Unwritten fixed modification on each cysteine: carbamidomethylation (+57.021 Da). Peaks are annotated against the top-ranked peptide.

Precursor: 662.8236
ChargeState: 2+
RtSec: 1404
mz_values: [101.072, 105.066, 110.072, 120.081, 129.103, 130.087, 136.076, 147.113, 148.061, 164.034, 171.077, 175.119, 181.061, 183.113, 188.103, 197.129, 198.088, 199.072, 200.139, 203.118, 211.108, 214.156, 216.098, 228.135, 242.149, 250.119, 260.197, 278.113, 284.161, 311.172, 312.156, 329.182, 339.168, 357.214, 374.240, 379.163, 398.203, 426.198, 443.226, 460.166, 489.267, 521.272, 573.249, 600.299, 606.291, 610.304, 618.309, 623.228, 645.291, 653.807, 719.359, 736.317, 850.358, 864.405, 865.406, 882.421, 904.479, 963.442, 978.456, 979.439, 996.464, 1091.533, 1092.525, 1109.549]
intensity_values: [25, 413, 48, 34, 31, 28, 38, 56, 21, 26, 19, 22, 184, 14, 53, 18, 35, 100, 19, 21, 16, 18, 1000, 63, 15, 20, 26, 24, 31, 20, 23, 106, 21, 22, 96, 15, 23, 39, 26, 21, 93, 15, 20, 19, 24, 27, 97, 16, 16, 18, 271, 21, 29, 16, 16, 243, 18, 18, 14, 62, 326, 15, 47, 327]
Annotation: 147.11 (y1 +K) | 260.20 (y2 +L) | 374.24 (y3 +N) | 489.27 (y4 +D) | 618.31 (y5 +E) | 719.36 (y6 +T) | 882.42 (y7 +Y) | 996.46 (y8 +N) | 1109.55 (y9 +L) | 216.10 (b2 +SQ) | 329.18 (b3 +L) | 443.23 (b4 +N) | 606.29 (b5 +Y) | 129.10 (y1-H2O) | 130.09 (y1-NH3) | 357.21 (y3-NH3) | 600.30 (y5-H2O) | 864.41 (y7-H2O) | 978.46 (y8-H2O) | 979.44 (y8-NH3) | 1091.53 (y9-H2O) | 1092.53 (y9-NH3) | 610.30 (y10-H2O++) | 198.09 (b2-H2O) | 199.07 (b2-NH3) | 311.17 (b3-H2O) | 312.16 (b3-NH3) | 426.20 (b4-NH3) | 188.10 (a2) | 200.14 (LN-CO internal) | 214.16 (QL-CO internal) | 228.14 (LN internal) | 242.15 (QL internal) | 250.12 (NY-CO internal) | 278.11 (NY internal) | 379.16 (NYT internal) | 460.17 (TEDN internal) | 101.07 (Q immonium) | 136.08 (Y immonium) | 865.41 (y7-H2O 13C)
Leading candidate: SQLNYTEDNLK
Estimated confidence: 99%
Lower-ranked matches: none in contention
Calculated mass: 1323.6307 Da; Mass error: +1.5 ppm; Matched intensity: 76%; Backbone bonds with an ion: 9 of 10; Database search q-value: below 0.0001; Source protein: Cysteine--tRNA ligase (cysS, Q7N0S5); Location: 300-310; Observed mass: 1323.633 Da; Order not fixed by the main ion series: S1-Q2

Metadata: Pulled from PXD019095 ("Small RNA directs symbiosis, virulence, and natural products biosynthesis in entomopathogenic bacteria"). Sample organism: Photorhabdus laumondii. The digest was prepared with trypsin. The peptides were measured on Q Exactive.